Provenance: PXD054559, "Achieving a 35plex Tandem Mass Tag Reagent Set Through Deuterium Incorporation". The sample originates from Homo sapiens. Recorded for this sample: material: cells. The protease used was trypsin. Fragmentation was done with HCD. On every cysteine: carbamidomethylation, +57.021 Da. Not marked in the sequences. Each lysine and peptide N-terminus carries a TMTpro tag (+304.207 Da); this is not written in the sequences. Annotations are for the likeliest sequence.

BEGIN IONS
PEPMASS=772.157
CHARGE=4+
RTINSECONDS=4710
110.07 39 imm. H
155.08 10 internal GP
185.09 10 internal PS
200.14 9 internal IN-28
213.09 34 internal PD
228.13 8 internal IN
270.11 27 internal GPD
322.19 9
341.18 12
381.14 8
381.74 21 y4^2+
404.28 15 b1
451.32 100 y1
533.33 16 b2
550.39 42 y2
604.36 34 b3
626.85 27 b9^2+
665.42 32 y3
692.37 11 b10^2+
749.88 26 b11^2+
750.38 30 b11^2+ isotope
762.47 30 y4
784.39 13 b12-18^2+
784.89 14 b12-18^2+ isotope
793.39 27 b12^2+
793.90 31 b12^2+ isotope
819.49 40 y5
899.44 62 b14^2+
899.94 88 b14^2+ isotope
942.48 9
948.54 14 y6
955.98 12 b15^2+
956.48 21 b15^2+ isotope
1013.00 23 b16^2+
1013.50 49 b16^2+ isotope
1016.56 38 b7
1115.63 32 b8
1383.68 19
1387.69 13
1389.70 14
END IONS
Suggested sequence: VEAPSLDVHMDSPDINIEGPDVK
Probability: 99%
Formula: C122[13C]14H219N29[15N]4O45S
Monoisotopic mass: 3084.5935 Da
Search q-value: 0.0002
From protein: Neuroblast differentiation-associated protein AHNAK (AHNAK, Q09666)
Position in protein: 4949-4971
Species: Homo sapiens
Order not fixed by the main ion series: P4-D7, P13-D14